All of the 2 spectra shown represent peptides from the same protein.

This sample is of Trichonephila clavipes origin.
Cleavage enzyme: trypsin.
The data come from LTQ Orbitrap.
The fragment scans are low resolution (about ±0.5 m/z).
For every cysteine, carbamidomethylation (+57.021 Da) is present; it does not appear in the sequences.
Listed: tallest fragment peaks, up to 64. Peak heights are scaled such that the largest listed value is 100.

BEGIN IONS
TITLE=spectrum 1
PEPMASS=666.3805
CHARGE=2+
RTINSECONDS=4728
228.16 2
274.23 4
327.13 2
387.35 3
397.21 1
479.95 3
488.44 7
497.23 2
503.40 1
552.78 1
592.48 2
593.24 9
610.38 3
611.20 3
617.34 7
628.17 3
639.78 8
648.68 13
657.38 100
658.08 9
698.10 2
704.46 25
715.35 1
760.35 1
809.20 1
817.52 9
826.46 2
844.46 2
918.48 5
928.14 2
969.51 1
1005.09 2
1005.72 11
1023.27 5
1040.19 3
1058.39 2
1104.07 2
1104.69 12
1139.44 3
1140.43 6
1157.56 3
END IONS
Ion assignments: y2 at 274.23; y3 at 387.35; y4 at 488.44; y5 at 617.34; y6 at 704.46; y7 at 817.52; y8 at 918.48; y9 at 1005.72; y10 at 1104.69; b3 at 327.13; b6 at 628.17; b8 at 844.46; b11 at 1157.56; y11-H2O²⁺ at 593.24; b6-H2O at 610.38; b6-NH3 at 611.20; b8-H2O at 826.46; parent-H2O²⁺ at 657.38
Candidate: QVVSTLSETLVR
Confidence: near certain

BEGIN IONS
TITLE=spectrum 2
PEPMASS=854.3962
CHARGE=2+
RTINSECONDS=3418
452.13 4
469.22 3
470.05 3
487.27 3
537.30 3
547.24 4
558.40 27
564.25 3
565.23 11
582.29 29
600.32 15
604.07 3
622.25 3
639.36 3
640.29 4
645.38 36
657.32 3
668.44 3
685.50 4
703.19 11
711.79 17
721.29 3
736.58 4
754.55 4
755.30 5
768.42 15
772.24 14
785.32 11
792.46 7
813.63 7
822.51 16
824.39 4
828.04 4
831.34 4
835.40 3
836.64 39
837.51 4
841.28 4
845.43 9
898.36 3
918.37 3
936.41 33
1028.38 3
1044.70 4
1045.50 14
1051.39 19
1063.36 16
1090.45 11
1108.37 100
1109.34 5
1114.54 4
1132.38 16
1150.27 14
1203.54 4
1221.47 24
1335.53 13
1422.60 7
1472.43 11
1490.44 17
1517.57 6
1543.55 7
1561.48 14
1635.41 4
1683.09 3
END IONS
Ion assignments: y5 at 558.40; y6 at 645.38; y7 at 792.46; y9 at 936.41; y10 at 1051.39; y11 at 1108.37; y12 at 1221.47; y13 at 1335.53; y13²⁺ at 668.44; y14 at 1422.60; y14²⁺ at 711.79; y15²⁺ at 768.42; b5 at 487.27; b6 at 600.32; b7 at 657.32; b8 at 772.24; b11 at 1063.36; b12 at 1150.27; b15 at 1490.44; b16 at 1561.48; y9-H2O at 918.37; y11-H2O at 1090.45; y12-H2O at 1203.54; y15-H2O at 1517.57; b5-H2O at 469.22; b6-H2O at 582.29; b7-H2O at 639.36; b7-NH3 at 640.29; b8-NH3 at 755.30; b9-H2O at 841.28; b10-H2O at 898.36; b11-H2O at 1045.50; b12-H2O at 1132.38; b15-H2O at 1472.43; b16-H2O at 1543.55; parent-H2O²⁺ at 845.43; y11 iso1 at 1109.34
Candidate: ATLSNLGDSGM(+15.99)SPNEAK
Confidence: near certain

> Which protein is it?
Aciniform spidroin 1A variant 1 (AcSp1A1, A0A8X6WHC4).